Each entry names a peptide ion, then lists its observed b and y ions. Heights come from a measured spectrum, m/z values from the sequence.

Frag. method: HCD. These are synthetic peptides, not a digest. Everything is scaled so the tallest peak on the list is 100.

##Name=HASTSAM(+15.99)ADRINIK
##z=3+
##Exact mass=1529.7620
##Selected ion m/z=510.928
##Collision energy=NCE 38
Ion m/z;Rel. Int. [%];assignment
147.113;51.7;y1
209.103;100.0;b2
244.166;1.5;y4++
260.197;10.2;y2
278.130;5.4;b6++
296.135;7.1;b3
322.216;5.4;y5++
374.240;5.2;y3
379.730;1.4;y6++
397.183;4.2;b4
415.248;1.9;y7++
484.215;8.9;b5
487.324;3.3;y4
488.766;1.3;y8++
522.730;9.0;b10++
524.284;2.6;y9++
555.252;16.3;b6
567.800;4.1;y10++
579.272;3.2;b11++
618.324;2.1;y11++
636.294;15.4;b12++
643.425;7.6;y5
661.840;5.3;y12++
697.359;4.0;y13++
758.452;8.4;y6
829.489;13.4;y7
976.524;3.8;y8
1047.562;1.9;y9
END

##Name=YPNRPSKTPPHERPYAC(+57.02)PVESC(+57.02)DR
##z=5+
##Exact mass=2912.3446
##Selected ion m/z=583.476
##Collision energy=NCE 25
Ion m/z;Rel. Int. [%];assignment
175.119;2.2;y1
261.123;0.5;b2
269.108;1.8;y4++
290.146;1.5;y2
333.629;1.3;y5++
431.690;17.9;y7++
450.177;4.4;y3
472.751;0.9;b8++
511.705;1.0;y8++
531.267;1.4;b4
537.209;25.4;y4
631.324;7.1;b16+++
657.293;1.6;y16+++
666.251;65.7;y5
684.667;100.0;b17+++
717.018;2.5;b18+++
750.041;8.0;b19+++
765.320;4.1;y6
793.055;3.7;b20+++
862.372;6.2;y7
944.495;0.9;b8
END

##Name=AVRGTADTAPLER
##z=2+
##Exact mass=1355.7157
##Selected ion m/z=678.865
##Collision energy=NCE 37
Ion m/z;Rel. Int. [%];assignment
171.113;19.3;b2
175.119;100.0;y1
327.214;24.5;b3
514.298;20.4;y4
671.347;98.4;b7
686.383;89.4;y6
801.410;20.4;y7
843.432;69.7;b9
872.447;12.8;y8
973.495;12.5;y9
1030.516;43.0;y10
1053.569;13.3;b11
1182.611;22.8;b12
END

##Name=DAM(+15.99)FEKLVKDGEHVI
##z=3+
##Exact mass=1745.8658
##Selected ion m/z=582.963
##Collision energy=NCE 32
Ion m/z;Rel. Int. [%];assignment
132.102;26.9;y1
187.071;34.6;b2
231.170;29.3;y2
334.107;24.4;b3
368.229;10.4;y3
399.211;16.0;y7++
448.745;4.4;y8++
481.175;5.0;b4
505.287;7.5;y9++
554.293;16.0;y5
569.335;13.5;y10++
597.297;6.2;b10++
610.218;11.6;b5
625.808;3.1;b11++
669.320;34.1;y6
707.390;47.9;y12++
738.313;5.1;b6
758.859;100.0;b13++
780.908;28.7;y13++
797.415;29.6;y7
808.393;8.3;b14++
816.427;3.7;y14++
851.397;20.0;b7
896.484;13.0;y8
950.465;13.9;b8
1009.568;7.4;y9
END

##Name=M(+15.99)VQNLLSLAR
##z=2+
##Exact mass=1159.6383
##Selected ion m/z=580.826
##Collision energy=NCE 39
Ion m/z;Rel. Int. [%];assignment
175.119;50.4;y1
246.156;17.0;y2
247.111;23.9;b2
359.240;16.5;y3
375.170;18.9;b3
446.272;80.1;y4
489.213;5.1;b4
559.356;82.6;y5
602.297;4.5;b5
672.440;46.2;y6
786.483;86.8;y7
914.542;100.0;y8
1013.610;14.2;y9
END

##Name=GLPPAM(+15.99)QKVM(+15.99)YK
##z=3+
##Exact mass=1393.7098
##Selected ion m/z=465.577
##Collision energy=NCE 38
Ion m/z;Rel. Int. [%];assignment
147.113;100.0;y1
171.113;37.1;b2
310.176;64.7;y2
457.212;47.0;y3
480.238;18.8;y7++
515.757;33.7;y8++
556.280;50.9;y4
564.283;52.3;y9++
612.809;15.9;y10++
669.351;11.4;y11++
684.375;30.2;y5
812.433;16.8;y6
959.469;7.5;y7
1030.506;12.0;y8
END

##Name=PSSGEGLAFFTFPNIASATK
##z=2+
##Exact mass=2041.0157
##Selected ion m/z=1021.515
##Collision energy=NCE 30
Ion m/z;Rel. Int. [%];assignment
147.113;6.0;y1
185.092;10.5;b2
248.160;13.8;y2
272.124;9.0;b3
319.198;10.3;y3
329.146;8.9;b4
406.230;28.0;y4
458.188;35.9;b5
477.267;28.9;y5
515.210;13.0;b6
590.351;7.3;y6
628.294;31.4;b7
699.331;34.4;b8
704.394;3.3;y7
801.446;100.0;y8
846.399;20.3;b9
948.515;36.2;y9
993.468;10.7;b10
1049.563;48.5;y10
1094.515;7.0;b11
1196.631;62.2;y11
1241.584;10.8;b12
1343.699;64.4;y12
1414.737;60.1;y13
1452.679;4.0;b14
1527.821;6.0;y14
1565.763;1.9;b15
1584.842;17.5;y15
1713.885;1.6;y16
1770.906;2.2;y17
1857.938;1.7;y18
END

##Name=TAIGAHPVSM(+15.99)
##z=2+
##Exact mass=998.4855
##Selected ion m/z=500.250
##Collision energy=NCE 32
Ion m/z;Rel. Int. [%];assignment
166.053;28.7;y1
173.092;98.7;b2
253.085;53.9;y2
286.176;3.7;b3
343.198;1.4;b4
352.154;3.0;y3
414.208;6.6;y8++
449.206;100.0;y4
551.294;9.1;b6
586.265;13.0;y5
648.346;3.4;b7
657.302;7.5;y6
714.324;84.2;y7
747.415;4.5;b8
827.408;47.8;y8
834.447;4.5;b9
898.445;4.7;y9
END